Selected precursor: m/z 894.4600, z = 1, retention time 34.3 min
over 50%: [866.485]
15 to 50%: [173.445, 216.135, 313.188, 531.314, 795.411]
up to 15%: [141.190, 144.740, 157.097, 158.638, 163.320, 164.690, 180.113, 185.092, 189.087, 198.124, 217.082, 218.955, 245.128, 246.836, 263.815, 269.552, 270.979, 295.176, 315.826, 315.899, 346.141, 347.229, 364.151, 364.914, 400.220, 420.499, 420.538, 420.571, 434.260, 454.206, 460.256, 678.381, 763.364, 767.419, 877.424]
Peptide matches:
- SEFPSKSI (confidence 0.99)
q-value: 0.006
Measured neutral mass: 893.453 Da
Residues the ladder does not order: S1-E2, K6-S7
Fragment assignments: a2 189.09, b2 217.08, int(PSK-H2O) 295.18, int(PSK) 313.19, y3 347.23, b3 364.15, int(PSKS) 400.22, y4 434.26, int(FPSK) 460.26, y5 531.31, y6 678.38, b7 763.36, precursor-NH3 877.42

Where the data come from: Source species: Homo sapiens. Digestion: none; peptides measured without protease treatment. The experiment used Orbitrap Fusion as its mass spectrometer.